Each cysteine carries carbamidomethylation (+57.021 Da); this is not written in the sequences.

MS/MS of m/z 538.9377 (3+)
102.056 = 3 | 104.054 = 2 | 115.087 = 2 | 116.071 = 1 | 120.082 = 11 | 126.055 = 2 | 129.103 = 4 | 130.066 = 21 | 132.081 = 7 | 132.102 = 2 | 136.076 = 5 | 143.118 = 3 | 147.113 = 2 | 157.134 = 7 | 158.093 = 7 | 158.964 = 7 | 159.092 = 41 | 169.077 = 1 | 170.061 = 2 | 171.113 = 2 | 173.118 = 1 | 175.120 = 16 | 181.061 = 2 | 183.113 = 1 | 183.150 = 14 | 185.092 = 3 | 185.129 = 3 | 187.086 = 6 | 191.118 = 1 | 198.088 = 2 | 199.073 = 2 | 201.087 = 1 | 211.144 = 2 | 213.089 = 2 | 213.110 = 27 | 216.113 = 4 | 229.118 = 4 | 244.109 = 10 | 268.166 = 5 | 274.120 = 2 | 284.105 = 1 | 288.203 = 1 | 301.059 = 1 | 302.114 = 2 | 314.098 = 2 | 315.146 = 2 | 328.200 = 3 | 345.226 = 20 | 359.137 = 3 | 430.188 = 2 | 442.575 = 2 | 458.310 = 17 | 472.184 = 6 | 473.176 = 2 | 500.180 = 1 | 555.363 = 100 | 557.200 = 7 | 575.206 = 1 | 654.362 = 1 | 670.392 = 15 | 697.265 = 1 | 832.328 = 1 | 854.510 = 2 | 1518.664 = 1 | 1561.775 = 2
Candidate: ESDWGWAIDPIGLR
Confidence: 0.99
Mods: none
Molecular formula: C74H107N19O22
Theoretical neutral mass: 1613.7838 Da
Precursor error: +4.6 ppm
Matched intensity: 71%
Bonds covered: 9 of 13
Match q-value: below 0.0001
Source protein: 6-phospho-beta-glucosidase (bglA, A0A0B7GVP2)
Residues: 344-357
Measured neutral mass: 1613.791 Da
Residues whose order the peaks leave open: E1-G5
Ions assigned:
- a1, 102.056
- int IG-28, 143.118
- int AI-28, 157.134
- y1-17, 158.093
- immonium W, 159.092
- int IG, 171.113
- y3(2+), 173.118
- y1, 175.120
- int PI-28, 183.150
- int DP-28, 185.092
- int AI, 185.129
- b2-18, 199.073
- int PI, 211.144
- int DP, 213.089
- int WG-28, 216.113
- int ID, 229.118
- int WG, 244.109
- int PIG, 268.166
- int DW-28, 274.120
- y2, 288.203
- int DW, 302.114
- b3-18, 314.098
- int GWA, 315.146
- y3-17, 328.200
- y3, 345.226
- int DWG, 359.137
- int WGW, 430.188
- y4, 458.310
- b4-18, 500.180
- y5, 555.363
- b5-18, 557.200
- b5, 575.206
- y6, 670.392
- b7, 832.328
- y8, 854.510

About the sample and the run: Conditions of this sample: material: cell pellet. The protein sample was treated with trypsin for digestion. The instrument used was Q Exactive.